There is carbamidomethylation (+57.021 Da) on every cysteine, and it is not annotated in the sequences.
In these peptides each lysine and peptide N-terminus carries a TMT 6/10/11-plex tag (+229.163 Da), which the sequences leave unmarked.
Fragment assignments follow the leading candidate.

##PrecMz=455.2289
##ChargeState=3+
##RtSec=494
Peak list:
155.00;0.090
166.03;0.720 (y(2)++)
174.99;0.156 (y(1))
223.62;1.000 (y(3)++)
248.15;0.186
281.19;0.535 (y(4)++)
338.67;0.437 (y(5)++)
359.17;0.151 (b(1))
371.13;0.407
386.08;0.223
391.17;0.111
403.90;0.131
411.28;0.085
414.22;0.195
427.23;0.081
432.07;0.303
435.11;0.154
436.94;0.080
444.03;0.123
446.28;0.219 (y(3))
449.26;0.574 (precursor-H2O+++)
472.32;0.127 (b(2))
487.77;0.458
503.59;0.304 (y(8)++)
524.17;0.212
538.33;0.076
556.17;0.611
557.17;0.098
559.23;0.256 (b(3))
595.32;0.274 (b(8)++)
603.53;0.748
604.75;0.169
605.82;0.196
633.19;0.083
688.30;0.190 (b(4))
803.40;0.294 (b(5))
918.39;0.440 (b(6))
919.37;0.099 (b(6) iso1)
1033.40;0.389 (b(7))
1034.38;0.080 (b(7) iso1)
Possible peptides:
1. EISEDDDRR | 99%
Elemental formula: C51[13C]4H91N16[15N]O23
Calculated mass: 1362.6578 Da
Share of listed intensity explained: 56%
Bonds covered: 8 of 8
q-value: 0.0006
Protein match: Ribosome-recycling factor (frr, P0A807)
Residues: 147-155
Organism: Escherichia coli

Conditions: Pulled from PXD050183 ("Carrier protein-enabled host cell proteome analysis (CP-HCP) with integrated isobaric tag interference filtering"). The sample was prepared from Escherichia coli. Sample details: strain: DH5-alpha; material: cell lysate digest; medium: LB broth. The protease used was trypsin. Fragmentation: CID; instrument: Orbitrap Fusion. Low-resolution MS/MS; allow 0.5 m/z on fragment masses.